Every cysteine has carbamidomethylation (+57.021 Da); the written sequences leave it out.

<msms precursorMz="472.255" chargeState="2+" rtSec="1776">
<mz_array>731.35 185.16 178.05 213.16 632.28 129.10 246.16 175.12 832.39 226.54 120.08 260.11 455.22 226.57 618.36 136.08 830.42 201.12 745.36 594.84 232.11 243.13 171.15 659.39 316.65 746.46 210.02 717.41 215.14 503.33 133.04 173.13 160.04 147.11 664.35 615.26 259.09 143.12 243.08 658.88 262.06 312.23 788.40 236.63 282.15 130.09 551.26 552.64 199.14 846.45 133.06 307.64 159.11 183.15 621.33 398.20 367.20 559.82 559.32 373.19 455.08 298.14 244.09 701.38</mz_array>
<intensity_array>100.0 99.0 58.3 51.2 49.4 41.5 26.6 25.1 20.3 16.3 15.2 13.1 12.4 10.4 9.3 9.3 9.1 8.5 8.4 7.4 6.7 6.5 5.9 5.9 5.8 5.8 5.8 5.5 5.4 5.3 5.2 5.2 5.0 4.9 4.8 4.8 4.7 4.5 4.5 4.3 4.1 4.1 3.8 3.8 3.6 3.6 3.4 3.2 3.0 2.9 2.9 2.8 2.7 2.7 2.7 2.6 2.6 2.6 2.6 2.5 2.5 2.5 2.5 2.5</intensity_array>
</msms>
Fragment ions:
- 175.12: y1 +R
- 246.16: y2 +A
- 236.63: y4 2+ +PE
- 632.28: y5 +C
- 316.65: y5 2+
- 731.35: y6 +V
- 830.42: y7 +V
- 213.16: b2 +LV
- 312.23: b3 +V
- 455.22: y4-NH3
- 615.26: y5-NH3
- 307.64: y5-H2O 2+
- 185.16: a2
- 171.15: int(VV-CO)
- 199.14: int(VV)
- 232.11: int(VC-CO)
- 260.11: int(VC)
- 298.14: int(PEA)
- 133.04: immonium C(cam)
Leading candidate: LVVCPEAR
Chance of being right: 99%
Formula: C40H70N12O12S; Monoisotopic mass: 942.4957 Da; Bond coverage: 6 of 7; Protein match: Adenine phosphoribosyltransferase (apt, H9UDI3); Protein's organism: Fervidobacterium pennivorans; Observed mass: 942.495 Da

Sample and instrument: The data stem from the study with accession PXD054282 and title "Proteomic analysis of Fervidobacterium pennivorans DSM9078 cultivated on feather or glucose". The analysed material came from Fervidobacterium pennivorans DSM 9078. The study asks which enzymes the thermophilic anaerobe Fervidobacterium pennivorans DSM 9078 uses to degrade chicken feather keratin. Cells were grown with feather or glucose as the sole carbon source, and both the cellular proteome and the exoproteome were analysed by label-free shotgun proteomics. The sample: strain: DSM 9078; genome: CP003260. Protein cleavage by trypsin. Tandem mass spectra were obtained on Orbitrap Exploris 480.